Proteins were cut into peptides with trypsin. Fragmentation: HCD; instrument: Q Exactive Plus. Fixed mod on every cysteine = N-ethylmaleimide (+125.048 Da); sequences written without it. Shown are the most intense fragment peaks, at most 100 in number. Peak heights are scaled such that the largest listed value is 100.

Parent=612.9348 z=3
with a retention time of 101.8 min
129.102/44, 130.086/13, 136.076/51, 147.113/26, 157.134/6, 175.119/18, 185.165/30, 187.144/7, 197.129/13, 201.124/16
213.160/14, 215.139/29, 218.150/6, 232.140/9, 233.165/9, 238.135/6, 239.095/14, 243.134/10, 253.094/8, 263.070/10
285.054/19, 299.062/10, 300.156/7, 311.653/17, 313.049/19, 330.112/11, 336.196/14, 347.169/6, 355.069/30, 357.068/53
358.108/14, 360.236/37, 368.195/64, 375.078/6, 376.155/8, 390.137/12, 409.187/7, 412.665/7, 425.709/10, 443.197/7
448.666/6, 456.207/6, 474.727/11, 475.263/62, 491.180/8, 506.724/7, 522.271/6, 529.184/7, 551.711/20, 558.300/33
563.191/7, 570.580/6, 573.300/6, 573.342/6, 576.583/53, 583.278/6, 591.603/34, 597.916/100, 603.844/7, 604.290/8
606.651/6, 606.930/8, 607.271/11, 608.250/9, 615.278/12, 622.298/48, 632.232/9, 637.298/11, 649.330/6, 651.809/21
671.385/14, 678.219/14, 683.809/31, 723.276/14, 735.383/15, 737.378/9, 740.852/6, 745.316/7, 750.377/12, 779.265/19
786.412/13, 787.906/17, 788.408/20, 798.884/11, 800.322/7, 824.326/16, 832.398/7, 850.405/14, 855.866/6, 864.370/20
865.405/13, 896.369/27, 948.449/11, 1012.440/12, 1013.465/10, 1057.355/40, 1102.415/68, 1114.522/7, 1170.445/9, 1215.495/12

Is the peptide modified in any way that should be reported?
Yes. Modification entry: oxidation on M10.

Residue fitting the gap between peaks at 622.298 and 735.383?
Delta = 113.085; match: leucine or isoleucine (L/I) (residue mass 113.084).

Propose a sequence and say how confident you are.
CEIHDTYDLM(ox)DGRK
Match confidence: 99%
Competing matches: none

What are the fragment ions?
1102.415 -> b8, 368.195 -> y6^2, 475.263 -> y4, 136.076 -> immonium Y, 622.298 -> y5, 129.102 -> y1-H2O, 360.236 -> y3, 591.603 -> parent-CH4SO^3, 558.300 -> y5-CH4SO, 683.809 -> y11^2, 147.113 -> y1, 651.809 -> y11-CH4SO^2, 551.711 -> b8^2, 311.653 -> y5^2, 824.326 -> b6, 735.383 -> y6, 850.405 -> y7, 336.196 -> y6-CH4SO^2, 671.385 -> y6-CH4SO, 358.108 -> b2, 723.276 -> b5, 130.086 -> y1-NH3, 786.412 -> y7-CH4SO, 1215.495 -> b9, 615.278 -> y10^2, 330.112 -> a2, 1013.465 -> y8, 425.709 -> y7^2, 608.250 -> b4, 604.290 -> y5-H2O, 606.930 -> parent-H2O^3, 376.155 -> int(DLM(ox)), 491.180 -> int(DLM(ox)D), 443.197 -> a3, 1114.522 -> y9, 412.665 -> b6^2, 832.398 -> y7-H2O, 583.278 -> y10-CH4SO^2, 456.207 -> y11^3, 238.135 -> y4^2